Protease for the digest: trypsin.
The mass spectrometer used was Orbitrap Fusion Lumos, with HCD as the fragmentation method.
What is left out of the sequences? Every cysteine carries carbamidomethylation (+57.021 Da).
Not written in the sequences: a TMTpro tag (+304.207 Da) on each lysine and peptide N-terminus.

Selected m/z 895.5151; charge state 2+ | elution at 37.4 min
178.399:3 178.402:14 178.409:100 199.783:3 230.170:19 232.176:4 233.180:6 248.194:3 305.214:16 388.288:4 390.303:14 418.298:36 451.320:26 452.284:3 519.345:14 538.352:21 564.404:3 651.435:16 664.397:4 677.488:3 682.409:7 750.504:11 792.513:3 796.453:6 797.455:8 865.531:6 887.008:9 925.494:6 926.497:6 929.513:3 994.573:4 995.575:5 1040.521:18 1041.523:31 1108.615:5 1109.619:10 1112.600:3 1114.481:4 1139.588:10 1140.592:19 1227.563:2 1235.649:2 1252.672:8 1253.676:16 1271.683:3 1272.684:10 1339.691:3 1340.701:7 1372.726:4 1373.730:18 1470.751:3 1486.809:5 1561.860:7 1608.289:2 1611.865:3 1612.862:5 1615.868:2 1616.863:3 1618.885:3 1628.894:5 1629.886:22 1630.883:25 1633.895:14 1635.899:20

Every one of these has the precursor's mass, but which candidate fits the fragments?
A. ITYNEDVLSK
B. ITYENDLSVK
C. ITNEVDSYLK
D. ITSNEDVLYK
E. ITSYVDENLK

A fits best. Matched b and y ions stand at 17 for A, 12 for B, 8 for C, 6 for D and 8 for E.

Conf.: 99%
Identified fragments: 305.214: tag ion; 390.303: a1; 418.298: b1; 451.320: y1; 519.345: b2; 538.352: y2; 651.435: y3; 664.397: b3-H2O; 682.409: b3; 750.504: y4; 796.453: b4; 865.531: y5; 925.494: b5; 926.497: b5 iso1; 994.573: y6; 1040.521: b6; 1108.615: y7; 1139.588: b7; 1235.649: b8-NH3; 1252.672: b8; 1253.676: y8-H2O; 1271.683: y8; 1372.726: y9